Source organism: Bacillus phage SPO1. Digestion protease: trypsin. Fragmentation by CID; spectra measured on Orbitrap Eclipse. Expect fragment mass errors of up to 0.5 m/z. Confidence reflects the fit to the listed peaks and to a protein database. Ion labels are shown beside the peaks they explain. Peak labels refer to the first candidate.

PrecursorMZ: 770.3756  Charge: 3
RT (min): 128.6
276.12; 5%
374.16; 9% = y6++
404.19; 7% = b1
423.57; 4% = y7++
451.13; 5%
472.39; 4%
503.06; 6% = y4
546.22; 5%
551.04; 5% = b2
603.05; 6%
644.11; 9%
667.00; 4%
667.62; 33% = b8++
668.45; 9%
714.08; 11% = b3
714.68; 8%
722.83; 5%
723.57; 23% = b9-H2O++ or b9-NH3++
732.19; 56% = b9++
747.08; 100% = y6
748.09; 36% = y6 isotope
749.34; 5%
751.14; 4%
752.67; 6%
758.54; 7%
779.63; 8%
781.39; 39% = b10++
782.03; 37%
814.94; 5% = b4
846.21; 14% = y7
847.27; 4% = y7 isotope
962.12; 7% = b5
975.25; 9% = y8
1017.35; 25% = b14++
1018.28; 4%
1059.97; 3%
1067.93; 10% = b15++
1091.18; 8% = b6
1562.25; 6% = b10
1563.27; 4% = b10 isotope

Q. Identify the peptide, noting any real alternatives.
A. [TMTpro]-VM[Oxidation]YTM[Oxidation]ENEEVPFNITR
Probability: 99%

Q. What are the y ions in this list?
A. y4, y6, y7 and y8.